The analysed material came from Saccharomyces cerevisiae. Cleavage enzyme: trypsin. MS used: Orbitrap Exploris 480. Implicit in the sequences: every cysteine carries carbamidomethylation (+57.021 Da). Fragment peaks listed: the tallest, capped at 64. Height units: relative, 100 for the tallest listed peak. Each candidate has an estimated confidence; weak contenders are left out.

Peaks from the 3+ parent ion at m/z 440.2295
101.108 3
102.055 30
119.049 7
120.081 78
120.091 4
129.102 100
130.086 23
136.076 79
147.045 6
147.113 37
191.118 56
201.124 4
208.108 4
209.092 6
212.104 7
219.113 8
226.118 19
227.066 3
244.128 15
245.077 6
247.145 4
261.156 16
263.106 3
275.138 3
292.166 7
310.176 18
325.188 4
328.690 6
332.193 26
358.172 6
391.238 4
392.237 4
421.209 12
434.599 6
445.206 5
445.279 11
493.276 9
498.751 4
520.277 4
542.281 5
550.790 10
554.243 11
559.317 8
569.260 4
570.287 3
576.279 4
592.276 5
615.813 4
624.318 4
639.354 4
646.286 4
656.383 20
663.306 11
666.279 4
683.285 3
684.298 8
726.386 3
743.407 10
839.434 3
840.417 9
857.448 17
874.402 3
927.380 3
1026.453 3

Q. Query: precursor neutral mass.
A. Taking the proton mass 1.00728 off the m/z and then multiplying by 3 gives 1317.667 Da.

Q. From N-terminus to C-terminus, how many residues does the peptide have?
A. A total of 12 residues.

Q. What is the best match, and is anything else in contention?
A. {"AFDKNSPNIANK": "very strong"}

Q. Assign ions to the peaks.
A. 101.108: Imm-K, 120.081: Imm-F, 129.102: y_1-H2O+, 130.086: y_1-NH3+, 147.113: y_1+, 191.118: a_2+, 212.104: internal PN, 219.113: b_2+, 244.128: y_2-NH3+, 261.156: y_2+, 325.188: internal PNI, 328.690: y_6++, 332.193: y_3+, 358.172: internal DKN, 445.206: b_4-NH3+, 445.279: y_4+, 493.276: y_9++, 542.281: y_10-NH3++, 550.790: y_10++, 559.317: y_5+, 576.279: b_5+, 615.813: y_11-NH3++, 624.318: y_11++, 639.354: y_6-NH3+, 646.286: b_6-NH3+, 663.306: b_6+, 726.386: y_7-NH3+, 743.407: y_7+, 839.434: y_8-H2O+, 840.417: y_8-NH3+, 857.448: y_8+, 874.402: b_8+

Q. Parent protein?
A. Acyl carrier protein, mitochondrial (ACP1, P32463), residues 55 to 66.

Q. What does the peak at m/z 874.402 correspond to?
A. Ion b_8+ is the peak at m/z 874.402: the first 8 residues (AFDKNSPN), charge 1+.